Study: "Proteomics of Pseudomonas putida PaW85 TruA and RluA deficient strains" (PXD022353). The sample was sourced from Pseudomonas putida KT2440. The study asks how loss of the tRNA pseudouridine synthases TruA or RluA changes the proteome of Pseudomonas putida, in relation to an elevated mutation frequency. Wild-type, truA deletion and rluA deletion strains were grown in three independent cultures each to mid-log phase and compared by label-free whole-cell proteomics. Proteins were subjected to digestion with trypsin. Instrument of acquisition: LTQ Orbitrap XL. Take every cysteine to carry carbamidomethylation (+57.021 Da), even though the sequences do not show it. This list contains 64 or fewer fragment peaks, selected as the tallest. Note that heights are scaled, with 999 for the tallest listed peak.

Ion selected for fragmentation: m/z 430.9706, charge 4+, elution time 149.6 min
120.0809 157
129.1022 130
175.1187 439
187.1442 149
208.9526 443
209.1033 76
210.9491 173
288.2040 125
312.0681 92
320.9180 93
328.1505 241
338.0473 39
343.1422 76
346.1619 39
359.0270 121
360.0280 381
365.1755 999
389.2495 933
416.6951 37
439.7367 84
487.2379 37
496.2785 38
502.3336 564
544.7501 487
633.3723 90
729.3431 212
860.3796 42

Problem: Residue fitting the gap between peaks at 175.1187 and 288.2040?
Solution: The step is 113.0853; leucine or isoleucine (L/I) has residue mass 113.0841 and matches it.

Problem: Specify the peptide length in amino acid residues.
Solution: A total of 15 residues.

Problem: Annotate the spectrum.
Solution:
y1 175.1187
b2 209.1033
y2 288.2040
b3-H2O 328.1505
b3 346.1619
b7++ 365.1755
y3 389.2495
b9++ 487.2379
y4 502.3336
b10++ 544.7501
y5 633.3723
b7 729.3431
b8 860.3796

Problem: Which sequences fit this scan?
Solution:
* HAHPTQGMLDMLTIR	0.99

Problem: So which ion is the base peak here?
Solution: What appears at m/z 365.1755 is b7++, namely the first 7 residues (HAHPTQG), charge 2+.